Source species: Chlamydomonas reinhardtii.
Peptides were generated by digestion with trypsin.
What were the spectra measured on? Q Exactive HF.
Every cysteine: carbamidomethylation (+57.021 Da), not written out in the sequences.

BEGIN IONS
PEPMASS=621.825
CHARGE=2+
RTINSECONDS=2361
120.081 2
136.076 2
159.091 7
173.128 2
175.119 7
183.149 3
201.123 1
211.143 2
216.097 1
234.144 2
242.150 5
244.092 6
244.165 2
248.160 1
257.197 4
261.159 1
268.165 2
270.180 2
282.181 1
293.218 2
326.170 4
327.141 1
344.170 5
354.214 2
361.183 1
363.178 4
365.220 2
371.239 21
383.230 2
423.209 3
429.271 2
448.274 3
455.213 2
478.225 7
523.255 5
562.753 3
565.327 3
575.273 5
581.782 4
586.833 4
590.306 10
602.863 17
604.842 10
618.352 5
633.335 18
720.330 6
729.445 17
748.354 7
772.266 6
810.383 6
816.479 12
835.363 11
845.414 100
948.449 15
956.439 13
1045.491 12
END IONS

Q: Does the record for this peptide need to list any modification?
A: No reportable modification.

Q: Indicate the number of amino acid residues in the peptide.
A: The peptide has 11 residues.

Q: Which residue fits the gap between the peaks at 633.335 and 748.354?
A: Observed 115.019, residue mass 115.027, matched to aspartate (D).

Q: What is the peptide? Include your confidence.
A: {"GVIQPDFDPVR": "99%"}

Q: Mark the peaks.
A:
120.081  Imm-F
175.119  y1
242.150  int(IQ)
270.180  b3
354.214  y3-17
371.239  y3
423.209  y7^2
633.335  y5
748.354  y6
845.414  y7
956.439  y8-17